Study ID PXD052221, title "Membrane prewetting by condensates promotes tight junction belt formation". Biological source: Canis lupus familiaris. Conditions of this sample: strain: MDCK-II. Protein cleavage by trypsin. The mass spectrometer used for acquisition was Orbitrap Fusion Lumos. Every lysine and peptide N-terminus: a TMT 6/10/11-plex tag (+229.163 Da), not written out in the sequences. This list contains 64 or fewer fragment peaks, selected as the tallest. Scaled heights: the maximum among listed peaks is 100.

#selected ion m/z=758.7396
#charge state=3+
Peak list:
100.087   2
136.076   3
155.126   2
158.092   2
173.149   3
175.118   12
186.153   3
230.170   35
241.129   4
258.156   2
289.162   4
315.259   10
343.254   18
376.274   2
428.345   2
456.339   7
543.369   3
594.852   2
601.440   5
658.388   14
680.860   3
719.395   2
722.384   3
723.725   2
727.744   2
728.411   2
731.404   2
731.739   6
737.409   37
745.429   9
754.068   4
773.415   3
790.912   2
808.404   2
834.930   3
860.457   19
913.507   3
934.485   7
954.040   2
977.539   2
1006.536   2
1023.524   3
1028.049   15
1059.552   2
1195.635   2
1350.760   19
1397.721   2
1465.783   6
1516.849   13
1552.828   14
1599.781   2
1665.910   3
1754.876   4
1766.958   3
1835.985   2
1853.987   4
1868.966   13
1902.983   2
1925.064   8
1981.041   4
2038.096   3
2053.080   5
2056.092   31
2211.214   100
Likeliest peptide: ILSSDDYGKDLTSVM(+15.99)R, 0.99
Modified residues: oxidation on M15
Calculated monoisotopic mass: 2273.1979 Da
Error: -0.4 ppm
Explained intensity: 47%
Cleavages seen: 12 of 15
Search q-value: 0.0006
Protein: Spectrin beta chain (SPTBN1, A0A8C0T149)
Protein's organism: Canis lupus
Order not fixed by the main ion series: S4-D5, G8-K9, V14-M15
Interpreted peaks: 175.118 -> y1; 722.384 -> y6; 343.254 -> b1; 456.339 -> b2; 543.369 -> b3; 745.429 -> b5; 860.457 -> b6; 1023.524 -> b7; 719.395 -> b9²⁺; 1552.828 -> b10; 1665.910 -> b11; 1766.958 -> b12; 1853.987 -> b13; 158.092 -> y1-NH3; 258.156 -> y2-CH4SO; 658.388 -> y6-CH4SO; 773.415 -> y7-CH4SO; 1350.760 -> y10-CH4SO; 1397.721 -> y10-NH3; 1465.783 -> y11-CH4SO; 1754.876 -> y14-CH4SO; 1835.985 -> b13-H2O; 315.259 -> a1; 428.345 -> a2; 737.409 -> p-CH4SO³⁺; 136.076 -> Y immonium; 230.170 -> intact tag